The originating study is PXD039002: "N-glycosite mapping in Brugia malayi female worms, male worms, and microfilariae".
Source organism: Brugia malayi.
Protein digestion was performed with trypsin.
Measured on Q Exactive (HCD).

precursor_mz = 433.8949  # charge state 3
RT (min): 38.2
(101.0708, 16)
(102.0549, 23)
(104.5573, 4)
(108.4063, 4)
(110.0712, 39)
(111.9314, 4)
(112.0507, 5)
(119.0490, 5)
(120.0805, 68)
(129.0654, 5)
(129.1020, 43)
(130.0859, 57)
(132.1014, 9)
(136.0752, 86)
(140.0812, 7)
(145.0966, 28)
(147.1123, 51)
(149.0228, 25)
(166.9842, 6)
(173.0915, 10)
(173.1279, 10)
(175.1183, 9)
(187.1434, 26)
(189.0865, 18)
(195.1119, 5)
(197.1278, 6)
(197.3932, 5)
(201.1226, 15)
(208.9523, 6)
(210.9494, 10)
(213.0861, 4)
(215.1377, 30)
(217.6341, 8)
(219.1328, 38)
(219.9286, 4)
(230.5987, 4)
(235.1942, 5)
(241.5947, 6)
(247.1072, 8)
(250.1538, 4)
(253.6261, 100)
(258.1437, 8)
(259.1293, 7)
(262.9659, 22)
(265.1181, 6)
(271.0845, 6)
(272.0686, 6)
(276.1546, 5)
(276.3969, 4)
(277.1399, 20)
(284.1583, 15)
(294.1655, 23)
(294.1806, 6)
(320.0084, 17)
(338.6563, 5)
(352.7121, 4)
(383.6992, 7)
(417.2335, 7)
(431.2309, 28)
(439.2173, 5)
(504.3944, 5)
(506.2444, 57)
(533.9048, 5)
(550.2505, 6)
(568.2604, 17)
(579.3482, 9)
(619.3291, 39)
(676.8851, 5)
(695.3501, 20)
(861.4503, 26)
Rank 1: HRPDLIEYEK
Estimated confidence: 0.99
Mods: none; Molecular formula: C58H90N16O18; Calculated monoisotopic mass: 1298.6619 Da; Precursor mass error: +0.7 ppm; Explained intensity: 53%; Bonds covered: 7 of 9; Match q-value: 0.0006; Precursor neutral mass: 1298.663 Da
Assignments: 147.1123 (y1), 276.1546 (y2), 439.2173 (y3), 568.2604 (y4), 294.1655 (b2), 506.2444 (b4), 253.6261 (b4^2), 619.3291 (b5), 861.4503 (b7), 431.2309 (b7^2), 129.1020 (y1-H2O), 130.0859 (y1-NH3), 258.1437 (y2-H2O), 259.1293 (y2-NH3), 550.2505 (y4-H2O), 277.1399 (b2-NH3), 213.0861 (int PD), 102.0549 (Imm-E), 110.0712 (Imm-H), 136.0752 (Imm-Y)